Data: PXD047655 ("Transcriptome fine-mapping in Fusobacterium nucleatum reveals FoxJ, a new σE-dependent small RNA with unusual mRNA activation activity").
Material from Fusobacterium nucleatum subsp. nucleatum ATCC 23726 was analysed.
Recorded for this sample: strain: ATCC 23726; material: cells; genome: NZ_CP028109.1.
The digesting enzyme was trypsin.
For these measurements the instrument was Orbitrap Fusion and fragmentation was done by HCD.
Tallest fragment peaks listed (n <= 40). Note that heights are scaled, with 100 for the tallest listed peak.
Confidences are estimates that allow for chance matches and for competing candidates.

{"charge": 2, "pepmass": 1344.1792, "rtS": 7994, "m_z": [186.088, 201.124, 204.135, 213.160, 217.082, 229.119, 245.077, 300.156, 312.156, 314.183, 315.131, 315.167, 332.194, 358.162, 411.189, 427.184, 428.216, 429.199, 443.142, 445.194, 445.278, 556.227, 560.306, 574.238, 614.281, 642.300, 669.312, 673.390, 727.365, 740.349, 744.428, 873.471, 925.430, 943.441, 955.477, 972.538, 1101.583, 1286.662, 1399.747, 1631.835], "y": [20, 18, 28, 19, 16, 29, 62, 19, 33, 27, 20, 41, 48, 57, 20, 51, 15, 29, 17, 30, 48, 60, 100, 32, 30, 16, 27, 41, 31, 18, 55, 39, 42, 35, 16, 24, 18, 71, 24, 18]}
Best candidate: ESIDEIANALTMIGQEVEAIDIQGK 0.99
Elemental formula: C114H191N29O43S; Calculated monoisotopic mass: 2686.3371 Da; Precursor error: +2.5 ppm; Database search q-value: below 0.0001
Matched peaks:
  186.088 internal AN
  201.124 internal SI
  204.135 y2
  217.082 b2
  229.119 internal ID
  245.077 internal DE
  300.156 internal VEA
  312.156 b3-H2O
  314.183 y3-H2O
  315.131 internal GQE
  315.167 y3-NH3
  332.194 y3
  358.162 internal IDE
  427.184 b4-H2O
  428.216 internal EIAN
  429.199 internal DEIA
  445.194 b4
  445.278 y4
  556.227 b5-H2O
  560.306 y5
  574.238 b5
  669.312 b6-H2O
  673.390 y6
  740.349 b7-H2O
  744.428 y7
  873.471 y8
  925.430 b9-H2O
  943.441 b9
  972.538 y9
  1101.583 y10
  1286.662 y12
  1399.747 y13
  1631.835 y15